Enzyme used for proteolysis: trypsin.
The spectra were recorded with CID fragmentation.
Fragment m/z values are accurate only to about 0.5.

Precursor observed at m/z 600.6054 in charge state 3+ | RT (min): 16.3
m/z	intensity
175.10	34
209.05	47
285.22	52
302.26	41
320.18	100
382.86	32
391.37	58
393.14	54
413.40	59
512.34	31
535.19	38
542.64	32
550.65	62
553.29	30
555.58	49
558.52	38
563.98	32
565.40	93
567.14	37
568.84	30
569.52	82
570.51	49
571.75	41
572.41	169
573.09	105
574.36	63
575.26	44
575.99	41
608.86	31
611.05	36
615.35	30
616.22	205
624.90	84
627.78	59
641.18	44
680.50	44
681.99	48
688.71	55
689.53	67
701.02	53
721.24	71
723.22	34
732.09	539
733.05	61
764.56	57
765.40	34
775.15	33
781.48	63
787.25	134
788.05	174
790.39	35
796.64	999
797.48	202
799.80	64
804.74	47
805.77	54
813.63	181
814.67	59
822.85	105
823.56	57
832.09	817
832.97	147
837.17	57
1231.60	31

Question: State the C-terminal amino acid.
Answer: Residue: arginine (R).

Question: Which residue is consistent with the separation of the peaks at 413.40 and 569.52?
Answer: A difference of 156.12 is observed; it matches arginine (R), residue mass 156.10.

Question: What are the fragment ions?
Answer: 175.10 = y1 +R, 413.40 = y3 +TH, 569.52 = y4 +R, 781.48 = y6 +PD, 732.09 = y12(2+), 796.64 = y13(2+) +E, 832.09 = y14(2+) +A, 553.29 = b5, 1231.60 = b11, 813.63 = b14(2+) +RTH, 320.18 = b3-H2O, 616.22 = b11(2+) or y10-NH3(2+)

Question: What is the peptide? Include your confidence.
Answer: HAESQYSSEPDRTHR (0.99)